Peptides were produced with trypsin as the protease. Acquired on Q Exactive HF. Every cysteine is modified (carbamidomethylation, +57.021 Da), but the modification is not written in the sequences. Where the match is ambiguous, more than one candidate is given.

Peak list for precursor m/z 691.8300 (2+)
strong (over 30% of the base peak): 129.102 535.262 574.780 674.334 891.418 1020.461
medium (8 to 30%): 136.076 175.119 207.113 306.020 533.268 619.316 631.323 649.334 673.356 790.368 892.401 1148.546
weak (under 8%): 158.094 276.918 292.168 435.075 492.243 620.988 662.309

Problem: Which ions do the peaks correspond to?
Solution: 175.12 -> y1 +R, 533.27 -> y4 +TQE, 662.31 -> y5 +E, 790.37 -> y6 +Q, 891.42 -> y7 +T, 1020.46 -> y8 +E, 1148.55 -> y9 +K, 574.78 -> y9^2+, 492.24 -> b4, 158.09 -> y1-17, 207.11 -> a2, 136.08 -> imm Y

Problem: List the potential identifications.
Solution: AYKETQETQER [99%]

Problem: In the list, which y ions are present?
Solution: y1, y4, y5, y6, y7, y8 and y9.